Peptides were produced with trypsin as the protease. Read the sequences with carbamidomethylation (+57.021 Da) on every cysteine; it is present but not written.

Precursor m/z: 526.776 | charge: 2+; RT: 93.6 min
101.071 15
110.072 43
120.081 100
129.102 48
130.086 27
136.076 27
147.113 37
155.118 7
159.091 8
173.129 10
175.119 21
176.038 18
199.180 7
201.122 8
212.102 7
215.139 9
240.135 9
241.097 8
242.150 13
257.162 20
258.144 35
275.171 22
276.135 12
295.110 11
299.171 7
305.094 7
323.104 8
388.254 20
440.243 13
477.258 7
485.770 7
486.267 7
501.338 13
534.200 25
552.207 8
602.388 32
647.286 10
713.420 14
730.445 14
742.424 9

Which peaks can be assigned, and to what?
147.11 is y1, 275.17 is y2, 388.25 is y3, 501.34 is y4, 602.39 is y5, 730.45 is y6, 176.04 is b1, 323.10 is b2, 552.21 is b4, 129.10 is y1-18, 130.09 is y1-17, 257.16 is y2-18, 258.14 is y2-17, 713.42 is y6-17, 305.09 is b2-18, 534.20 is b4-18, 647.29 is b5-18, 295.11 is a2, 215.14 is internal TL, 242.15 is internal IQ, 276.14 is internal FQ, 101.07 is Imm-Q, 120.08 is Imm-F

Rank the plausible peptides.
(fo)-M(ox)FQTLIQK (good, 90%)

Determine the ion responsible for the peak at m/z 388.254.
You are looking at y3 at m/z 388.254, which corresponds to the last 3 residues (IQK), charge 1+.

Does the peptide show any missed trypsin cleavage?
No missed cleavages.